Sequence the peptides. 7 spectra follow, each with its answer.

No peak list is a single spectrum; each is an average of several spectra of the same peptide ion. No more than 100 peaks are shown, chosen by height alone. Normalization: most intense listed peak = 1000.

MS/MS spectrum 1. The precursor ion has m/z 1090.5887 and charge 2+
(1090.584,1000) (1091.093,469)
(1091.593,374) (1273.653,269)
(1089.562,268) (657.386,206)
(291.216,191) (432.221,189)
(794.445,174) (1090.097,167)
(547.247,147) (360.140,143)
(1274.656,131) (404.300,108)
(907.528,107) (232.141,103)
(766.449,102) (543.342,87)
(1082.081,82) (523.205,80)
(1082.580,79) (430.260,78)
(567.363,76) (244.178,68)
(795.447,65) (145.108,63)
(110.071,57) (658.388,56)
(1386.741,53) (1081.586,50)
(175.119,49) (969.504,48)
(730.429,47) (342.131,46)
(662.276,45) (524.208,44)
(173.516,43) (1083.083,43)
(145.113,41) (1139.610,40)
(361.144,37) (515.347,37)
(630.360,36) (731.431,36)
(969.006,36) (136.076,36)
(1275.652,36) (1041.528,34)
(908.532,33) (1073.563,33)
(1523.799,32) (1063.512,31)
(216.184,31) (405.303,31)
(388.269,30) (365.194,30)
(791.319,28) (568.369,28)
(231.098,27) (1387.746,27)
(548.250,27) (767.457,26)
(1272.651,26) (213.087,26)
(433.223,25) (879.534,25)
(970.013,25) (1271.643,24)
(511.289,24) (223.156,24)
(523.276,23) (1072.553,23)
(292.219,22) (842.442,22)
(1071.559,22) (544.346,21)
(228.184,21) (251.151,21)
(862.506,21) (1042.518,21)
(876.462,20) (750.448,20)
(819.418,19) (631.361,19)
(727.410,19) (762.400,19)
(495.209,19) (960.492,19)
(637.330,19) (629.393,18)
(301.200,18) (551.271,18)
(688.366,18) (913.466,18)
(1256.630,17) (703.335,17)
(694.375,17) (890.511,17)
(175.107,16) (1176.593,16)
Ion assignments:
- y1, 175.119
- y2, 232.141
- y4, 432.221
- y5, 547.247
- y6, 662.276
- y7, 791.319
- y8, 1063.512
- y9, 1176.593
- y10, 1273.653
- y10++, 637.330
- y11, 1386.741
- y12, 1523.799
- y12++, 762.400
- y13++, 819.418
- y15++, 969.006
- b1, 244.178
- b2, 430.260
- b3, 543.342
- b4, 657.386
- b5, 794.445
- b6, 907.528
- y10-NH3, 1256.630
- y15-NH3++, 960.492
- a1, 216.184
- a3, 515.347
- a4, 629.393
- a5, 766.449
- a6, 879.534
- p-H2O++, 1081.586
- p-NH3++, 1082.081
- p++, 1090.584
- internal HL-CO, 223.156
- internal HL, 251.151
- internal LNH, 365.194
- internal WLNH, 551.271
- internal IK(itraq4)ED, 630.360
- internal PIK(itraq4)ED, 727.410
- internal PIK(itraq4)EDD, 842.442
- imm(H), 110.071
- cleaved tag, 145.108
- y4 isotope, 433.223
- b3 isotope, 544.346
- y5 isotope, 548.250
- internal IK(itraq4)ED isotope, 631.361
- b4 isotope, 658.388
- a5 isotope, 767.457
- b5 isotope, 795.447
- b6 isotope, 908.532
- y15++ isotope, 969.504
- y15++ 2nd isotope, 970.013
- p-NH3++ isotope, 1082.580
- p-NH3++ 2nd isotope, 1083.083
- p++ isotope, 1091.093
- p++ 2nd isotope, 1091.593
- y10 isotope, 1274.656
- y10 2nd isotope, 1275.652
- y11 isotope, 1387.746
Proposed peptides:
  (itraq4)-VWLNHLPIK(itraq4)EDDAEGR: 0.99
Bond coverage: 14 of 15

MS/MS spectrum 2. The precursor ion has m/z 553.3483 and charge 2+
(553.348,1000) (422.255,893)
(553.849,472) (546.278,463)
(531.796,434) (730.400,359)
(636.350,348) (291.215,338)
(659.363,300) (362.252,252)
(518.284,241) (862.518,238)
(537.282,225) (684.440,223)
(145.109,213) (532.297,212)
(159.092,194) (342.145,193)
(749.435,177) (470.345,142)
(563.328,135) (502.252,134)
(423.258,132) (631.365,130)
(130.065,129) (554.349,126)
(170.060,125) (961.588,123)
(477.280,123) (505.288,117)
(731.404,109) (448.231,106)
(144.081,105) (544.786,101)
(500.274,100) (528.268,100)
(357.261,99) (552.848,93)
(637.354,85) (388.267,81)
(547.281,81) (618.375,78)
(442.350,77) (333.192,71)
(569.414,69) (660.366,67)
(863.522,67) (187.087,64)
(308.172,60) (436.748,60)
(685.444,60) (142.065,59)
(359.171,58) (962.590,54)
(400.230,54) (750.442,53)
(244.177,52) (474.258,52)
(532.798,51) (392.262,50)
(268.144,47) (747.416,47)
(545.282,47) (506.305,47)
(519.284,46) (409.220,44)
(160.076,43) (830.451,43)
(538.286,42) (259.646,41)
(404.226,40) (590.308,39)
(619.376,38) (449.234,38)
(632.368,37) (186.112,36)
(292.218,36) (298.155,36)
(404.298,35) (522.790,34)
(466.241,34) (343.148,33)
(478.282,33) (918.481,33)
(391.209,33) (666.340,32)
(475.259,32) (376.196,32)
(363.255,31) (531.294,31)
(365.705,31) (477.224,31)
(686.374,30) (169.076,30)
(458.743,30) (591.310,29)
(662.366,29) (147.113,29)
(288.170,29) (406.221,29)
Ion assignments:
- y1, 291.215
- y2, 422.255
- y3, 537.282
- y4, 636.350
- y5, 749.435
- y6, 862.518
- b1, 244.177
- b2, 357.261
- b3, 470.345
- b4, 569.414
- b5, 684.440
- a3, 442.350
- p++, 553.348
- cleaved tag, 145.109
- y1 isotope, 292.218
- y2 isotope, 423.258
- y3 isotope, 538.286
- p++ isotope, 553.849
- p++ 2nd isotope, 554.349
- y4 isotope, 637.354
- b5 isotope, 685.444
- y5 isotope, 750.442
- y6 isotope, 863.522
Proposed peptides:
  (itraq4)-VLIVDMK(itraq4): 0.99
Bond coverage: 6 of 6

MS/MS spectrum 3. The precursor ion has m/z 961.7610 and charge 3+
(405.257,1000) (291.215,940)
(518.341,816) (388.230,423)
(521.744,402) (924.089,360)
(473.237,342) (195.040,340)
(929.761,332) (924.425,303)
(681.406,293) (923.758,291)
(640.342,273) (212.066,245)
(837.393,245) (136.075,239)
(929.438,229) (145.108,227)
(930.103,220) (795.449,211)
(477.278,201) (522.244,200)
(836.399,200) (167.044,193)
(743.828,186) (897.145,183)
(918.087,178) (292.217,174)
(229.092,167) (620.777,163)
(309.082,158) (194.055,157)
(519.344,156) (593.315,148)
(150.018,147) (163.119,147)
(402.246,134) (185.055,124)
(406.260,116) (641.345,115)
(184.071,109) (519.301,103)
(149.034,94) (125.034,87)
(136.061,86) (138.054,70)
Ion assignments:
- y1, 291.215
- y2, 405.257
- y3, 518.341
- y4, 681.406
- y5, 795.449
- b3, 593.315
- b5, 836.399
- y2-NH3, 388.230
- b7-H3PO4++, 521.744
- internal NN, 229.092
- imm(Y), 136.075
- cleaved tag, 145.108
- y1 isotope, 292.217
- y2 isotope, 406.260
- y3 isotope, 519.344
- b7-H3PO4++ isotope, 522.244
Proposed peptides:
  (itraq4)-YERENHS(ph)TNNNNYNNNYINK(itraq4): 0.85
Bond coverage: 7 of 19

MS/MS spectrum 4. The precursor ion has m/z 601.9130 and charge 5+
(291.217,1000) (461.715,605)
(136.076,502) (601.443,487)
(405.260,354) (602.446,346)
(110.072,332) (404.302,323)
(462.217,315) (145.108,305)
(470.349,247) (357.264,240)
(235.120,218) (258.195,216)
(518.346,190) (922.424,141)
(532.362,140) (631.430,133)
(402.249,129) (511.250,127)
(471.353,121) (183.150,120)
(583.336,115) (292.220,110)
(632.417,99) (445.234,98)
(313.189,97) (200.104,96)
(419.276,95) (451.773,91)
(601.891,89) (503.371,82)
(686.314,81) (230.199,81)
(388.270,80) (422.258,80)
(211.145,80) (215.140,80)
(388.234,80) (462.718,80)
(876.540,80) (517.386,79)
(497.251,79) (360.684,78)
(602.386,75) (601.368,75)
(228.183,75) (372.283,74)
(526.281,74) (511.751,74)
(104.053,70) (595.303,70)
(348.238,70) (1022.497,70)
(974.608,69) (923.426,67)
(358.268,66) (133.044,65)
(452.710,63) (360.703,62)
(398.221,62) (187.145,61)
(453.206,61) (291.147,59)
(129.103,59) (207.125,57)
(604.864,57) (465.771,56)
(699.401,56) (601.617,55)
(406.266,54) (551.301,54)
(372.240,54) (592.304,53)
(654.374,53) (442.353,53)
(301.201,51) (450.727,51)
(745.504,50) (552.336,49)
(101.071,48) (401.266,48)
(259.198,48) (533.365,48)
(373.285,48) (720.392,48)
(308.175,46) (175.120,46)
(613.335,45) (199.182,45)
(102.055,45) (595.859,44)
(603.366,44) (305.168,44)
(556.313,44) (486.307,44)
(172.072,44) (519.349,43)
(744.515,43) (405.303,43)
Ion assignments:
- y1, 291.217
- y2, 405.260
- y3, 518.346
- y4, 631.430
- y5, 744.515
- y7, 974.608
- y9++, 604.864
- b1, 308.175
- b2, 445.234
- b3, 592.304
- b4++, 360.684
- b6, 922.424
- b6++, 461.715
- b7++, 511.250
- y2-NH3, 388.234
- y9-H2O++, 595.859
- b6-H2O++, 452.710
- internal GN, 172.072
- internal TL-CO, 187.145
- internal PH-CO, 207.125
- internal TL, 215.140
- internal PH, 235.120
- imm(Q), 101.071
- imm(E), 102.055
- imm(H), 110.072
- imm(Y), 136.076
- cleaved tag, 145.108
- y1 isotope, 292.220
- y2 isotope, 406.266
- b6-H2O++ isotope, 453.206
- b6++ isotope, 462.217
- b6++ 2nd isotope, 462.718
- b7++ isotope, 511.751
- y3 isotope, 519.349
- b6 isotope, 923.426
Proposed peptides:
  (itraq4)-YHFQSDVYNNTLGNPHTEILLNK(itraq4): 0.99
Bond coverage: 13 of 22

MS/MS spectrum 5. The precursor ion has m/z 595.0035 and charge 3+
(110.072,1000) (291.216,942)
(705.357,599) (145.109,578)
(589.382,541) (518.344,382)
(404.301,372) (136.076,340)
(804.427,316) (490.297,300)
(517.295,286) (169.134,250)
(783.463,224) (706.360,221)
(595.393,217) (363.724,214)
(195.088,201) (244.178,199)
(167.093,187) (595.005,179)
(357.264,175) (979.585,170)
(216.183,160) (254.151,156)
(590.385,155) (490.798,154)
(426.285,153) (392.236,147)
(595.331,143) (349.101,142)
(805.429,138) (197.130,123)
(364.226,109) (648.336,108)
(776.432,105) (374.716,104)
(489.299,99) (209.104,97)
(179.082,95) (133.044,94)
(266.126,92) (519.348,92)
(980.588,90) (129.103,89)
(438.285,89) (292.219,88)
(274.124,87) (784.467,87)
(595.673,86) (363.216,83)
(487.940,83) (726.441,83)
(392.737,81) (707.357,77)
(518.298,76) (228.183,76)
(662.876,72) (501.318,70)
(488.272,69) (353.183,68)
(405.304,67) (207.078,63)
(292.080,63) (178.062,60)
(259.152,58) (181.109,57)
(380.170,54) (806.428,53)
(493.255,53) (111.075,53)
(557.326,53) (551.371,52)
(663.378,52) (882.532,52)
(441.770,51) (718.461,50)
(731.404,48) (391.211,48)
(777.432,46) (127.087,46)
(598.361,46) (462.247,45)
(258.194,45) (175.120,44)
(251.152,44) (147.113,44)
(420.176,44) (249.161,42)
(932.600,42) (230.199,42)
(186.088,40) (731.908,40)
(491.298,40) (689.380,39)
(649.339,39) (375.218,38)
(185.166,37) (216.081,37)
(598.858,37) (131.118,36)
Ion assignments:
- y1, 291.216
- y2, 404.301
- y3, 518.344
- y4, 589.382
- y5, 726.441
- y5++, 363.724
- y6, 783.463
- y6++, 392.236
- y7, 882.532
- y7++, 441.770
- y8, 979.585
- y8++, 490.297
- b1, 244.178
- b2, 357.264
- b3, 517.295
- b4, 648.336
- b5, 705.357
- b6, 804.427
- y3-NH3, 501.318
- a1, 216.183
- a3, 489.299
- a6, 776.432
- p+++, 595.005
- internal GH-CO, 167.093
- internal VP-CO, 169.134
- internal HA-CO, 181.109
- internal AN, 186.088
- internal GH, 195.088
- internal VP, 197.130
- internal HA, 209.104
- internal GVP, 254.151
- internal GHA, 266.126
- internal LC(cam), 274.124
- internal C(cam)M, 292.080
- internal C(cam)MG, 349.101
- internal GHAN, 380.170
- internal PVGH, 391.211
- internal PVGHA, 462.247
- imm(H), 110.072
- imm(C(cam)), 133.044
- cleaved tag, 145.109
- imm(H) isotope, 111.075
- y1 isotope, 292.219
- y5++ isotope, 364.226
- y6++ isotope, 392.737
- y2 isotope, 405.304
- y8++ isotope, 490.798
- y8++ 2nd isotope, 491.298
- b3 isotope, 518.298
- y3 isotope, 519.348
- y4 isotope, 590.385
- p+++ isotope, 595.331
- p+++ 2nd isotope, 595.673
- b4 isotope, 649.339
- b5 isotope, 706.360
- b5 2nd isotope, 707.357
- a6 isotope, 777.432
- y6 isotope, 784.467
- b6 isotope, 805.429
- b6 2nd isotope, 806.428
- y8 isotope, 980.588
Proposed peptides:
  (itraq4)-VLC(cam)MGVPVGHANLK(itraq4): 0.99
Bond coverage: 13 of 13

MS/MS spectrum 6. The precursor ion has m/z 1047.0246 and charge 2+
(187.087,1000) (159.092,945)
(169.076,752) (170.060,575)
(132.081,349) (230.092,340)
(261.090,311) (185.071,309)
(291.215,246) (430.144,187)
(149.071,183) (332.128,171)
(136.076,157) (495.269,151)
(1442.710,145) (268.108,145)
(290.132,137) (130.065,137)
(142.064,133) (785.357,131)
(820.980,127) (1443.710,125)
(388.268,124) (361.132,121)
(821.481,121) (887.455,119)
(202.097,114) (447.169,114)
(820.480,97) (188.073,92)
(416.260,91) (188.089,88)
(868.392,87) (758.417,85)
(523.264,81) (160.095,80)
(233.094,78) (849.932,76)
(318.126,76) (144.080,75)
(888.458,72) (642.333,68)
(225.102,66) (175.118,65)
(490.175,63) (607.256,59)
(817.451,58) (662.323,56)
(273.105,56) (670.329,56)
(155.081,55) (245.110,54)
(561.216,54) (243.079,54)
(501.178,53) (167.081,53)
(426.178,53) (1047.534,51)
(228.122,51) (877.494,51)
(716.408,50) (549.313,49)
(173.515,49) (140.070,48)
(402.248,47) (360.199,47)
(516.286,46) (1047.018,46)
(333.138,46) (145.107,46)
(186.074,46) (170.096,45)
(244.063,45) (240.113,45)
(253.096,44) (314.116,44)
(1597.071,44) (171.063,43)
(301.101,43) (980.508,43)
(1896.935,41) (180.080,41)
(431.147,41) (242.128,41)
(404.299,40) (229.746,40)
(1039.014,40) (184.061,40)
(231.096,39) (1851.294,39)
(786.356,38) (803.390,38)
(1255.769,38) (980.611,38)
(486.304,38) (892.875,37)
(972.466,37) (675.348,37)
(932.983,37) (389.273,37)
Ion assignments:
- y1, 175.118
- y3, 402.248
- y4, 516.286
- y6, 716.408
- y7, 817.451
- y8, 980.508
- b2, 360.199
- b3, 523.264
- b4, 670.329
- b5, 785.357
- b6-H2O, 868.392
- a3, 495.269
- a4, 642.333
- p++, 1047.018
- imm(Y), 136.076
- cleaved tag, 145.107
- b5 isotope, 786.356
- p++ isotope, 1047.534
Proposed peptides:
  (itraq4)-TNYFDTINYTSLNNIR: 0.90
Bond coverage: 10 of 15

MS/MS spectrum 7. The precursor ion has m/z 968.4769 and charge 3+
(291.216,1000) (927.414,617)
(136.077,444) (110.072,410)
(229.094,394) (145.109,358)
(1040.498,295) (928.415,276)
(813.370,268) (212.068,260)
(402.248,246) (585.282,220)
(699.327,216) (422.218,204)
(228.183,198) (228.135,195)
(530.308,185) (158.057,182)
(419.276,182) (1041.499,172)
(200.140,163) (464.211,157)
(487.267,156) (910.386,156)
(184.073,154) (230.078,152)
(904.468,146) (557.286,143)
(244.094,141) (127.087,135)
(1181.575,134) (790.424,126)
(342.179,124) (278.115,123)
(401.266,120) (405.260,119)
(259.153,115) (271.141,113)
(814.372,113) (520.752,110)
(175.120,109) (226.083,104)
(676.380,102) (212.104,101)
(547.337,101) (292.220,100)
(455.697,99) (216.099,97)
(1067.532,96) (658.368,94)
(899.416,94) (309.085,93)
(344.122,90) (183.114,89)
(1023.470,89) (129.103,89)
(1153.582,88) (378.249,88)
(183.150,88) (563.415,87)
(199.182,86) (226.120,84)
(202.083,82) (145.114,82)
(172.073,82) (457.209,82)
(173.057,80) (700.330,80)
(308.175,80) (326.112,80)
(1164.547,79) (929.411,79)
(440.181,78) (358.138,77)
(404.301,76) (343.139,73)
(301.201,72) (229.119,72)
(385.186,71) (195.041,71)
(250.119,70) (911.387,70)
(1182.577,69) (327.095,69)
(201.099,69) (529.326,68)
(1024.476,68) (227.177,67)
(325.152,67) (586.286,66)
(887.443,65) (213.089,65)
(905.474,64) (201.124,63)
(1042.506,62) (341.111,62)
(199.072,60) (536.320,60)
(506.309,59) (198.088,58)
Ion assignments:
- y1, 291.216
- y2, 419.276
- y3, 547.337
- y4, 676.380
- y5, 790.424
- y6, 904.468
- y7, 1067.532
- y8, 1181.575
- b1, 308.175
- b2, 422.218
- b3, 585.282
- b4, 699.327
- b5, 813.370
- b6, 927.414
- b7, 1040.498
- b8, 1153.582
- y2-H2O, 401.266
- y2-NH3, 402.248
- y3-H2O, 529.326
- y3-NH3, 530.308
- y4-H2O, 658.368
- y6-NH3, 887.443
- y8-NH3, 1164.547
- b6-NH3, 910.386
- b7-NH3, 1023.470
- a3, 557.286
- a6, 899.416
- internal II-CO, 199.182
- internal NI-CO, 200.140
- internal NN-CO, 201.099
- internal LD-CO, 201.124
- internal DN-CO, 202.083
- internal NE-CO, 216.099
- internal NE-H2O, 226.083
- internal II, 227.177
- internal NI, 228.135
- internal NN, 229.094
- internal LD, 229.119
- internal DN, 230.078
- internal NE, 244.094
- internal NY-CO, 250.119
- internal NY, 278.115
- internal NNI, 342.179
- internal NNN, 343.139
- internal DNN, 344.122
- internal NNE, 358.138
- internal LDNN, 457.209
- imm(Y), 136.077
- cleaved tag, 145.109
- y1 isotope, 292.220
- b3 isotope, 586.286
- b4 isotope, 700.330
- b5 isotope, 814.372
- y6 isotope, 905.474
- b6-NH3 isotope, 911.387
- b6 isotope, 928.415
- b6 2nd isotope, 929.411
- b7-NH3 isotope, 1024.476
- b7 isotope, 1041.499
- b7 2nd isotope, 1042.506
- y8 isotope, 1182.577
Proposed peptides:
  (itraq4)-YNYNNNIILDNNINYNNEQQK(itraq4): 0.99
Bond coverage: 16 of 20

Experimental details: Sample organism: Plasmodium falciparum. The data were collected using HCD fragmentation.